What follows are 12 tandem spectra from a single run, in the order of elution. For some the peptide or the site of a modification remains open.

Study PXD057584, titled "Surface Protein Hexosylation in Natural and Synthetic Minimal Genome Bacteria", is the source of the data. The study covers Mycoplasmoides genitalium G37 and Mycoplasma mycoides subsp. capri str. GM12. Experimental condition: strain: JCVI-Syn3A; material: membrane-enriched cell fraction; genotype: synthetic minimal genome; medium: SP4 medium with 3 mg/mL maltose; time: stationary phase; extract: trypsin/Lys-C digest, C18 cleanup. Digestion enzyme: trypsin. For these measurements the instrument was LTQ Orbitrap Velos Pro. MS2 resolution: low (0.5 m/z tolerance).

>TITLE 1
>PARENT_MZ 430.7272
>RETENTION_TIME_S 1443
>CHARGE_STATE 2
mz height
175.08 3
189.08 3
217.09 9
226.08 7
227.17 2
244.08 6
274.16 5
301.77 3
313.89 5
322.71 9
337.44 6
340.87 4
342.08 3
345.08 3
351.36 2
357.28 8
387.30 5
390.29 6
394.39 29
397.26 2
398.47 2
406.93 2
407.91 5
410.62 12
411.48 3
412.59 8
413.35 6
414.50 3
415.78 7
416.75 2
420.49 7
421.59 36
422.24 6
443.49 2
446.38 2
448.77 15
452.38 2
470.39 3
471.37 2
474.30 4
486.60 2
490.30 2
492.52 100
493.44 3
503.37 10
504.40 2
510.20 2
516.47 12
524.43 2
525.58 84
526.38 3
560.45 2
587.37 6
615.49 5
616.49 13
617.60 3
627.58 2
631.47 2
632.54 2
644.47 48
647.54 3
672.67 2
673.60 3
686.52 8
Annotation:
175.08	y1+
189.08	a2+
217.09	b2+
274.16	y2+
322.71	y5++
345.08	b3+
421.59	precursor-H2O++
474.30	b4+
516.47	y4+
587.37	b5+
644.47	y5+
686.52	b6+
Candidate: SEQELVR
Confidence: very likely

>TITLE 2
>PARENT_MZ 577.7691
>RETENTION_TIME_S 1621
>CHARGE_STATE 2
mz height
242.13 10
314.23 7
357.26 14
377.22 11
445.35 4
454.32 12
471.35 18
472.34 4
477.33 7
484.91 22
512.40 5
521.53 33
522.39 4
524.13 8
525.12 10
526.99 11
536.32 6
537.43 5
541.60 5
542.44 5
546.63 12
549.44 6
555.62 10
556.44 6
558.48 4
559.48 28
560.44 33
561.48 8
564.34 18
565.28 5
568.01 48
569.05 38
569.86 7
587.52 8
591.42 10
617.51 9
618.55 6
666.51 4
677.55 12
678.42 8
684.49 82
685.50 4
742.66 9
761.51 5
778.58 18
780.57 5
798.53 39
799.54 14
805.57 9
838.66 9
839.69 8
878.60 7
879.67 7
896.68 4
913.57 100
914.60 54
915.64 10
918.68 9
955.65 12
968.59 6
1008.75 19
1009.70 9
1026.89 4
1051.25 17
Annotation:
477.33	y4+
484.91	y9++
549.44	y10++
564.34	y5+
565.28	y5+ isotope
591.42	b6+
677.55	y6+
805.57	y8+
879.67	b9+
968.59	y9+
1008.75	b10+
1009.70	b10+ isotope
Candidate: GEYGAISNSQ[Deamidated]K
Confidence: toss-up
Lower-ranked matches: GEYGAISN[Deamidated]SQK, long shot
Positional isomers that this scan does not fully resolve.

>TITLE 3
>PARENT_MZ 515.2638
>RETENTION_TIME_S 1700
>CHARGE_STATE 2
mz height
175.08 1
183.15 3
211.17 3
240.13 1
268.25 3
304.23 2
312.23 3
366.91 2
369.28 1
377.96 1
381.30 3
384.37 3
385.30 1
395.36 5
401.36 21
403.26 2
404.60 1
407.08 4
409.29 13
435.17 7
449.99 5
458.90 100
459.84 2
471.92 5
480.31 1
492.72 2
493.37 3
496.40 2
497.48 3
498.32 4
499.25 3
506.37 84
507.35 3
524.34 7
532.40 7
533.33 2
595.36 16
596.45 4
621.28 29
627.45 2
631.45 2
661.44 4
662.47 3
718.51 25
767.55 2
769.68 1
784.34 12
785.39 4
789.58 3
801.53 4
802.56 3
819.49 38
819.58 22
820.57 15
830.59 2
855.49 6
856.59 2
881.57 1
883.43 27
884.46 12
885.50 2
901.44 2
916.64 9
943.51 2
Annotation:
211.17	b2+
304.23	y2+
312.23	b3+
369.28	b4+
401.36	y7-H2O++
403.26	y3+
458.90	y8++
498.32	b5+
506.37	precursor-H2O++
532.40	y4+
533.33	y4+ isotope
627.45	b6+
661.44	y5+
718.51	y6+
801.53	y7-H2O+
819.49	y7+
855.49	b8+
856.59	b8+ isotope
916.64	y8+
Candidate: LPTGEEVER
Confidence: near certain

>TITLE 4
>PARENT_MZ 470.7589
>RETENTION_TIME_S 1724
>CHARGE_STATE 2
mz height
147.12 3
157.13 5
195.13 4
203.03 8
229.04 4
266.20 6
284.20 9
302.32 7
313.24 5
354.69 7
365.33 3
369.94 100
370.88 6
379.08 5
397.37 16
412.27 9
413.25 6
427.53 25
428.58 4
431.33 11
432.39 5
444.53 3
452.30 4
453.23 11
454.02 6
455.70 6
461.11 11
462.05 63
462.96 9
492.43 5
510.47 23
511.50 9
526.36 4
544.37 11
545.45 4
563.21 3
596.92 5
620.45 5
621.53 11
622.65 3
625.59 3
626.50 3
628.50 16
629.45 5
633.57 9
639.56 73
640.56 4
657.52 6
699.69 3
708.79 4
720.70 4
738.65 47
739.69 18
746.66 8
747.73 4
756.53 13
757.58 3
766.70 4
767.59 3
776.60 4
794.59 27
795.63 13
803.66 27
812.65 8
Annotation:
147.12	y1+
284.20	y2+ or b3-H2O+
302.32	b3+
369.94	y6++
397.37	y3+
427.53	y7++
431.33	b4+
462.05	precursor-H2O++
510.47	y4+
511.50	y4+ isotope
526.36	b5-H2O+
544.37	b5+
545.45	b5+ isotope
621.53	y5-H2O+
622.65	y5-H2O+ isotope
639.56	y5+
640.56	y5+ isotope
657.52	b6+
738.65	y6+
739.69	y6+ isotope
776.60	b7-H2O+
794.59	b7+
795.63	b7+ isotope
Candidate: SDVEILHK
Confidence: near certain

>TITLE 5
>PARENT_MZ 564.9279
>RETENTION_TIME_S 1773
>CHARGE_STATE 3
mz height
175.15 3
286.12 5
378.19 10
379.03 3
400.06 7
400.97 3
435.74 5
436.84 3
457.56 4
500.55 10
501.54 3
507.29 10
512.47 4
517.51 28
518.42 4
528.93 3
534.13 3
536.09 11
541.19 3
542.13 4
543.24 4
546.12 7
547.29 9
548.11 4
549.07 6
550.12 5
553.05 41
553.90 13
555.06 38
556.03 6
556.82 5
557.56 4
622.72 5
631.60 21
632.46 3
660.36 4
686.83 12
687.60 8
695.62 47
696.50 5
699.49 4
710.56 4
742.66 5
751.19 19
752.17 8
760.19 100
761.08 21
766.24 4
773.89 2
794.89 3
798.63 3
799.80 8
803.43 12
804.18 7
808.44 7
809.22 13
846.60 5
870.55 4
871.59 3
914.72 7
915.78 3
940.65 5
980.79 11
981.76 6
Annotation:
175.15	b2+
286.12	b3-H2O+
378.19	y6++ or y9+++
435.74	y7++
507.29	y12+++
517.51	y8++ or y4+
536.09	y13+++
543.24	b5-H2O+
631.60	y10++
660.36	b6+
686.83	y11-NH3++ or y11-H2O++
695.62	y11++
751.19	y12-H2O++ or y12-NH3++
760.19	y12++
773.89	b13++
803.43	y13++
870.55	y7+
Candidate: SSEQEVYDTHQIEK
Confidence: near certain

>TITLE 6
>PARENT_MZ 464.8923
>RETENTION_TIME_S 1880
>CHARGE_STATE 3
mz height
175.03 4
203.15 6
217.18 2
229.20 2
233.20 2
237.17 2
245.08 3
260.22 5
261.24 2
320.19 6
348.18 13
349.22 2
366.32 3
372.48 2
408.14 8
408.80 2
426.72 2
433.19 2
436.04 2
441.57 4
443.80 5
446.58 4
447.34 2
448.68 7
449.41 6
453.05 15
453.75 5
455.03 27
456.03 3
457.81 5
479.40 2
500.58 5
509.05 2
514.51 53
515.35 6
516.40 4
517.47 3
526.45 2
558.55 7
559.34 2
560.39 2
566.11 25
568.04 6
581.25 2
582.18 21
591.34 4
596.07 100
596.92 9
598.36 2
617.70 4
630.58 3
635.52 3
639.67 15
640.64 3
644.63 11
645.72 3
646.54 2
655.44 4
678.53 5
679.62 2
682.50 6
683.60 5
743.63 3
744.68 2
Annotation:
175.03	a2+
203.15	b2+
260.22	y2+
348.18	b3-H2O+
514.51	y9++
591.34	y5+
596.07	y10++
639.67	y11++
Candidate: DSYLVHSSDEIK
Confidence: near certain

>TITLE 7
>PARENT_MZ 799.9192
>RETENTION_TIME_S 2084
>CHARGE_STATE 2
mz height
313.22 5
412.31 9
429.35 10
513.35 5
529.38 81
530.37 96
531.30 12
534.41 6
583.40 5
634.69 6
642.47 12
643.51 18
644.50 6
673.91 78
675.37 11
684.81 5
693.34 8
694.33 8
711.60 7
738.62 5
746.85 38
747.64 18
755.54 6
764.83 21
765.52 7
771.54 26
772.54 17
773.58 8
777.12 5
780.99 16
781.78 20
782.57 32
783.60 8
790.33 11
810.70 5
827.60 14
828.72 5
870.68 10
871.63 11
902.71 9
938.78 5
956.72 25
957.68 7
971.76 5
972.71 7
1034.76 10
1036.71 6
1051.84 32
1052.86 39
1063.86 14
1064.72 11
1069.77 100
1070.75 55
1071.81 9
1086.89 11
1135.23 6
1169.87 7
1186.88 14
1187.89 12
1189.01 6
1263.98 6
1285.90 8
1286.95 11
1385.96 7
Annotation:
313.22	b3+
412.31	b4+
530.37	y4+
531.30	y4+ isotope
643.51	y5+
644.50	y5+ isotope
711.60	b7-NH3+
755.54	y6-NH3+
772.54	y6+
773.58	y6+ isotope
810.70	b8-NH3+
827.60	b8+
828.72	b8+ isotope
871.63	y7+
938.78	b9-H2O+
956.72	b9+
957.68	b9+ isotope
972.71	y8+
1069.77	b10+
1070.75	b10+ isotope
1086.89	y9+
1169.87	y10-H2O+
1286.95	y11+
1385.96	y12+
Candidate: NVVVTNTVEIPQ[Deamidated]ER
Confidence: very likely

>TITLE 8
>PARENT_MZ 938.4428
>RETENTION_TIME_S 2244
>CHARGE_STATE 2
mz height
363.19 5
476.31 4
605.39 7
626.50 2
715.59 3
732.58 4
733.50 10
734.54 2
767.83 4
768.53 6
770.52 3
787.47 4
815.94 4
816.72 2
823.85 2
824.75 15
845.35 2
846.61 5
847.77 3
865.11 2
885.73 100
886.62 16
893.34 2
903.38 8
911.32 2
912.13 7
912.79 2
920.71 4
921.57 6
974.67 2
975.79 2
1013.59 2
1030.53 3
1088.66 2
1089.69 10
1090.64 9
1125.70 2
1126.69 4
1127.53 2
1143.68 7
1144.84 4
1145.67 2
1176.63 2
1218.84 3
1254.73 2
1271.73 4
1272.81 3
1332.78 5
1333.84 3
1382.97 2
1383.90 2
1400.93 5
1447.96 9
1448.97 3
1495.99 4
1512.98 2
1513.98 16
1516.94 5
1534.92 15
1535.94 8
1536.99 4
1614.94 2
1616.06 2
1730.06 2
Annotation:
363.19	y3+
476.31	y4+
605.39	y5+
733.50	y6+
734.54	y6+ isotope
770.52	b7-NH3+
787.47	b7+
824.75	y14++
846.61	y7+
847.77	y7+ isotope
885.73	b8-NH3+
886.62	b8-NH3+ isotope
974.67	y8+
1013.59	b9-NH3+
1030.53	b9+
1089.69	y9+
1090.64	y9+ isotope
1125.70	b10-H2O+
1126.69	b10-NH3+
1127.53	b10-NH3+ isotope
1143.68	b10+
1144.84	b10+ isotope
1218.84	y10+
1254.73	b11-NH3+
1271.73	b11+
1272.81	b11+ isotope
1332.78	y11+
1333.84	y11+ isotope
1400.93	b12+
1447.96	y12+
1448.97	y12+ isotope
1495.99	b13-H2O+
1513.98	b13+
1516.94	y13-H2O+
1534.92	y13+
1535.94	y13+ isotope
1614.94	b14+
1616.06	b14+ isotope
Candidate: DLISDNEDQIQQ[Deamidated]ITDK
Confidence: very likely

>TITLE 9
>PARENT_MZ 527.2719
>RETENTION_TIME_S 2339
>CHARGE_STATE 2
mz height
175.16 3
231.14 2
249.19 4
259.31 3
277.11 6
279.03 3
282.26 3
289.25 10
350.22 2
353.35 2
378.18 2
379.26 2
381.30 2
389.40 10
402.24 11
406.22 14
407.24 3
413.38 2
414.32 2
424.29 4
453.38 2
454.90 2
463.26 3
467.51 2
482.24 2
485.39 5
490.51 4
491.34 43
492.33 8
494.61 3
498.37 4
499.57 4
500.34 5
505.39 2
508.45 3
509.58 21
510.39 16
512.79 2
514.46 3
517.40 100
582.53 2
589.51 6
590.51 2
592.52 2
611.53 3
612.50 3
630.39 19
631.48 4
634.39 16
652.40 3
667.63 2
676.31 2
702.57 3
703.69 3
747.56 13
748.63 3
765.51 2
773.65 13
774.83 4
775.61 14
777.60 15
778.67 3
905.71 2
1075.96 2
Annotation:
175.16	y1+
249.19	a2+
277.11	b2+
289.25	y2+
389.40	y6++
402.24	y3+
406.22	b3-H2O+
424.29	b3+
500.34	y4-NH3+
517.40	y4+
630.39	y5+
631.48	y5+ isotope
634.39	b5-H2O+
652.40	b5+
747.56	b6-H2O+
748.63	b6-H2O+ isotope
777.60	y6+
778.67	y6+ isotope
Candidate: EFFIDLNR
Confidence: near certain

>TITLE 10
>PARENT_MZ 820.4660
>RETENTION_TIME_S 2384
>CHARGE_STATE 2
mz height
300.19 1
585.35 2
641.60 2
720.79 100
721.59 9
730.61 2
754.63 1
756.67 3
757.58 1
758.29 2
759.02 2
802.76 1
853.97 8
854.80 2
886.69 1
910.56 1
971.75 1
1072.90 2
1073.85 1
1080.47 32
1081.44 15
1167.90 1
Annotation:
756.67	y7+
757.58	y7+ isotope
1080.47	b10+
1081.44	b10+ isotope
Candidate: DLIILTNTPVAGVE[Carbamidomethyl]K
Confidence: long shot

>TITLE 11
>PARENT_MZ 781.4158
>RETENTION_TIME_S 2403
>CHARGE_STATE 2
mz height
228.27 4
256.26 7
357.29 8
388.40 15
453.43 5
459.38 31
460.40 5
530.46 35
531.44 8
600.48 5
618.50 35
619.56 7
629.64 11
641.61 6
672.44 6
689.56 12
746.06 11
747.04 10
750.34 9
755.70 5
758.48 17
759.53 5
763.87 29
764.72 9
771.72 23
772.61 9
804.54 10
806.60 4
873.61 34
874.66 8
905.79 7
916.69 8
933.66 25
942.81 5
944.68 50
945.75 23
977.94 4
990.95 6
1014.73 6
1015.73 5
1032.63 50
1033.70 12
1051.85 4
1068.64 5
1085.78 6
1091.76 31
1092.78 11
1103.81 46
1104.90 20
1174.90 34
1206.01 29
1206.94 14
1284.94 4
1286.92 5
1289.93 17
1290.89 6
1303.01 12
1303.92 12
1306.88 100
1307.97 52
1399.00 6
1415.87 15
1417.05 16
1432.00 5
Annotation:
228.27	a2+
256.26	b2+
357.29	b3+
388.40	y3+
453.43	b4-H2O+
459.38	y4+
460.40	y4+ isotope
530.46	y5+
531.44	y5+ isotope
600.48	b5-H2O+
618.50	b5+
619.56	b5+ isotope
629.64	y6+
672.44	b6-NH3+
689.56	b6+
758.48	y7+
759.53	y7+ isotope
804.54	b7+
873.61	y8+
874.66	y8+ isotope
916.69	b8-NH3+
933.66	b8+
944.68	y9+
945.75	y9+ isotope
1014.73	b9-H2O+
1032.63	b9+
1033.70	b9+ isotope
1085.78	b10-H2O+
1091.76	y10+
1092.78	y10+ isotope
1103.81	b10+
1104.90	b10+ isotope
1174.90	b11+
1284.94	b12-H2O+
1306.88	y12+
1307.97	y12+ isotope
1399.00	b13-NH3+
1415.87	b13+
1417.05	b13+ isotope
Candidate: [Carbamidomethyl]-VVTNFADEVAAQLK
Confidence: likely

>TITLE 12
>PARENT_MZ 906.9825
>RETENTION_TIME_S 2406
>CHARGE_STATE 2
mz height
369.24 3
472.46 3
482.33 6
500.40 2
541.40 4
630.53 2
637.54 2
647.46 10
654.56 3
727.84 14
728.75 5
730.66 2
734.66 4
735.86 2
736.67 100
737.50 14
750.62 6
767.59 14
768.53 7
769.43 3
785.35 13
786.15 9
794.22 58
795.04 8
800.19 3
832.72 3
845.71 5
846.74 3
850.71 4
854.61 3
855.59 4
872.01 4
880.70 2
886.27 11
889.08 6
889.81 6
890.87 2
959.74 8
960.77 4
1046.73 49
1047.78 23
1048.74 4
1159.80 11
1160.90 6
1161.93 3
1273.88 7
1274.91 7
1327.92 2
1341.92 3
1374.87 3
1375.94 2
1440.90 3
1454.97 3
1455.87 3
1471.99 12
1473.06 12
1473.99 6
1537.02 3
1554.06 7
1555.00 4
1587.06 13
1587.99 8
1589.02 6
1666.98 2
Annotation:
472.46	y4+
654.56	b6+
727.84	y13-H2O++
730.66	y6+
736.67	y13++
750.62	b7-NH3+
767.59	b7+
768.53	b7+ isotope
785.35	y14-H2O++
794.22	y14++
845.71	y7+
846.74	y7+ isotope
850.71	y15++
854.61	b8+
959.74	y8+
960.77	y8+ isotope
1046.73	y9+
1047.78	y9+ isotope
1159.80	y10+
1160.90	y10+ isotope
1273.88	y11+
1274.91	y11+ isotope
1341.92	b12+
1374.87	y12+
1375.94	y12+ isotope
1471.99	y13+
1473.06	y13+ isotope
1537.02	b14-NH3+
1554.06	b14+
1555.00	b14+ isotope
1587.06	y14+
1587.99	y14+ isotope
1666.98	b15+
Candidate: IIDPTNLSNN[Deamidated]EELVLK
Confidence: likely
Lower-ranked matches: IIDPTNLSN[Deamidated]NEELVLK, long shot
Positional isomers that this scan does not fully resolve.